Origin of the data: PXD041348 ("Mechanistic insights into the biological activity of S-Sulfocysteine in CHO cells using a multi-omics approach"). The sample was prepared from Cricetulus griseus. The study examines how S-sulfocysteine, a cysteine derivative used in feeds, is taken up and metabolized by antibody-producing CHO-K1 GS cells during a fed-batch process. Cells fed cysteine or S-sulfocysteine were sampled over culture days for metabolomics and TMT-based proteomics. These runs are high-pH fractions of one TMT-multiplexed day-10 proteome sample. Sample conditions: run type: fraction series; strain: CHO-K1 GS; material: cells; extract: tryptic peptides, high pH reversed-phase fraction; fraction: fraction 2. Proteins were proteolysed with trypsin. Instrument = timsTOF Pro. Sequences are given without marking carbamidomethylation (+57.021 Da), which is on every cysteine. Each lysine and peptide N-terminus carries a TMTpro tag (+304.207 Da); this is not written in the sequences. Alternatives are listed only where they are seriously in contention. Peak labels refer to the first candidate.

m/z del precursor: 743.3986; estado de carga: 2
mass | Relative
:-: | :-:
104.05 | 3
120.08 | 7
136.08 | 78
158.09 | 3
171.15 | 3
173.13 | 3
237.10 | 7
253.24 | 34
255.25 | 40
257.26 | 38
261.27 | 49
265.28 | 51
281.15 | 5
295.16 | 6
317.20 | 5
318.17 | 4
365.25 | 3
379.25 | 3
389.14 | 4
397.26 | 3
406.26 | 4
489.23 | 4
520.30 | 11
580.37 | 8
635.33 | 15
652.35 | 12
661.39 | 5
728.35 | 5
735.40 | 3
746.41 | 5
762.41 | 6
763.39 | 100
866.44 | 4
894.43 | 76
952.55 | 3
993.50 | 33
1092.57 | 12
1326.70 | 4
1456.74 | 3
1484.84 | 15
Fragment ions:
104.05 → immonium M
136.08 → immonium Y
295.16 → y2+
406.26 → b1+
520.30 → b2+
635.33 → b3+
735.40 → a4+
763.39 → b4+
866.44 → a5+
894.43 → b5+
993.50 → b6+
1092.57 → b7+
Top hit: TNDQMVVVYL
Confidence: near certain
PTMs: only the fixed ones; Formula: C60[13C]7H109N13[15N]2O20S; Monoisotopic mass: 1484.7870 Da; Precursor mass error: -2.9 ppm; Matched intensity: 51%; Precursor neutral mass: 1484.783 Da; Peptide ends: one end was not made by the enzyme